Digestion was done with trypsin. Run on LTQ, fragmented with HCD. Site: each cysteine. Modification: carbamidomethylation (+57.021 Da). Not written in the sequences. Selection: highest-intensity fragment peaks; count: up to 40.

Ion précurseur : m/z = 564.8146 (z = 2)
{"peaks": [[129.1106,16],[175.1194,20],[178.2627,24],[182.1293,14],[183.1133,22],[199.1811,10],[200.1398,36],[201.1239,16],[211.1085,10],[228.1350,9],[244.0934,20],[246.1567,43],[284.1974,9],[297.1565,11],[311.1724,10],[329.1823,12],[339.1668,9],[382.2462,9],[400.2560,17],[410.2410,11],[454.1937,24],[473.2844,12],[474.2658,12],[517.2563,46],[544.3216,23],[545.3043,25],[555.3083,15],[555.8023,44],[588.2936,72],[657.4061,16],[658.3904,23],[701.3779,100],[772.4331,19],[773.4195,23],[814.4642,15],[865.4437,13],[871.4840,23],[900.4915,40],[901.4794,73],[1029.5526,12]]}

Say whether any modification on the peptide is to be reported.
No reportable modification.

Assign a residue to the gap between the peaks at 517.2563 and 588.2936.
The step is 71.0373; alanine (A) has residue mass 71.0371 and matches it.

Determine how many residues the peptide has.
Number of residues: 12.

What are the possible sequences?
VGTGIIAGGPMR (prob. 99%)

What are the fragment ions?
175.1194  y1
284.1974  internal GII
297.1565  b4-H2O
329.1823  internal GTGI
410.2410  b5-H2O
517.2563  y5
588.2936  y6
701.3779  y7
814.4642  y8
871.4840  y9
1029.5526  y11
Likely also present: QVGADLALNAR, 2+, precursor 564.31. Ions: b2 228.1350, y2 246.1567, y4 473.2844, y5 544.3216, y6 657.4061, y7 772.4331, y9 900.4915